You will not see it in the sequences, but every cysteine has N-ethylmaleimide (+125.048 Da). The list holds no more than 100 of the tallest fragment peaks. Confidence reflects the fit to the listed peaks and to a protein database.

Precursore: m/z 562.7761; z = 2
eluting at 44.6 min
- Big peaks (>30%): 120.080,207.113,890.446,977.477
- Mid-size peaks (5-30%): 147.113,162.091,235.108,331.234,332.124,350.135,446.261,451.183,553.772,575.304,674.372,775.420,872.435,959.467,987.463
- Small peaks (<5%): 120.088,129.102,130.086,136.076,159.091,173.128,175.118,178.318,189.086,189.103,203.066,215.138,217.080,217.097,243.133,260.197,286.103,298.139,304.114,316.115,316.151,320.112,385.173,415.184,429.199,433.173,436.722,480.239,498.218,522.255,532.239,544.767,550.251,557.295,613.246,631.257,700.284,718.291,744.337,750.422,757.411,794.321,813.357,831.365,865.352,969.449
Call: FSDTVEDAIK [0.99]
Molecular formula: C49H77N11O19
Calculated mass: 1123.5397 Da
Precursor mass error: -1.8 ppm
Backbone bonds with an ion: 9 of 9
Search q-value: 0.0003
Neutral mass: 1123.538 Da
Order taken from the database: none
Marked peaks:
* 147.113 = y1
* 260.197 = y2
* 331.234 = y3
* 446.261 = y4
* 575.304 = y5
* 674.372 = y6
* 775.420 = y7
* 890.446 = y8
* 977.477 = y9
* 235.108 = b2
* 350.135 = b3
* 451.183 = b4
* 550.251 = b5
* 794.321 = b7
* 865.352 = b8
* 129.102 = y1-H2O
* 130.086 = y1-NH3
* 557.295 = y5-H2O
* 757.411 = y7-H2O
* 872.435 = y8-H2O
* 436.722 = y8-H2O²⁺
* 959.467 = y9-H2O
* 480.239 = y9-H2O²⁺
* 217.097 = b2-H2O
* 332.124 = b3-H2O
* 433.173 = b4-H2O
* 532.239 = b5-H2O
* 207.113 = a2
* 522.255 = a5
* 553.772 = prec-H2O²⁺
* 203.066 = internal SD
* 286.103 = internal SDT-H2O
* 298.139 = internal DTV-H2O
* 304.114 = internal SDT
* 316.115 = internal EDA
* 316.151 = internal DTV
* 415.184 = internal VEDA
* 429.199 = internal EDAI
* 120.080 = imm(F)

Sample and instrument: Species in the dataset: Yarrowia lipolytica and Rhodotorula toruloides. The study tests whether lipid accumulation in nitrogen- or phosphorus-limited oleaginous yeasts comes from higher lipid biosynthetic flux or from less dilution by growth, using 13C-glucose tracing and quantitative proteomics in Rhodotorula toruloides and Yarrowia lipolytica. These runs are label-free, absolute-quantification proteomics of R. toruloides lysate spiked with the UPS2 standard and fractionated by reverse-phase HPLC. Recorded for this sample: strain: IFO0880; material: cells; method: label-free data-dependent acquisition, Orbitrap Fusion Lumos. Digestion: trypsin. The fragmentation method was HCD.